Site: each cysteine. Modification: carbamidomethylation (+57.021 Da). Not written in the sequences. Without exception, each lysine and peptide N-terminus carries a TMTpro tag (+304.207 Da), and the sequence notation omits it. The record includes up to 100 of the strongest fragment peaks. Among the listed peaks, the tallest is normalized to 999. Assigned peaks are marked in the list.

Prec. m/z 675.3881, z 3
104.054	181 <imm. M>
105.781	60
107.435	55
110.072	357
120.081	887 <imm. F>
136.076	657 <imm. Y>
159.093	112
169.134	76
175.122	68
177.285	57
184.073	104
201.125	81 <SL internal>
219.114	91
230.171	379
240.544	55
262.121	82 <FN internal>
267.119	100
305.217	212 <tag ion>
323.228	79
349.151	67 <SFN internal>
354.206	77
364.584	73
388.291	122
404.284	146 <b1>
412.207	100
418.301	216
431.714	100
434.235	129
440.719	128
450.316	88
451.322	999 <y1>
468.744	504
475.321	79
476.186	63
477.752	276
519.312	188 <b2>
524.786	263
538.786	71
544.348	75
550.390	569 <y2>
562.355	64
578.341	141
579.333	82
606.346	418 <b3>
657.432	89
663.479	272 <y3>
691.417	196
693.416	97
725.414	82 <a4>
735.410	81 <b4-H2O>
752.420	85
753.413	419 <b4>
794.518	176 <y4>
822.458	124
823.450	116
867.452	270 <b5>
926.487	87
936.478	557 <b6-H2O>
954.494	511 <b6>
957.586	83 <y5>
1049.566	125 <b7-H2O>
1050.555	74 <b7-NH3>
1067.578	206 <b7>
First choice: VDSFNSLYMLVK
Reliability: 99%
PTMs: only the fixed ones; Share of listed intensity explained: 59%; Protein: Exocyst complex component 1 (Exoc1, Q8R3S6); Species: Mus musculus; Observed mass: 2023.142 Da

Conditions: The biological source of the sample is Mus musculus. Experimental condition: material: medial prefrontal cortex. Proteins were cut into peptides with trypsin. Instrument = Orbitrap Fusion Lumos.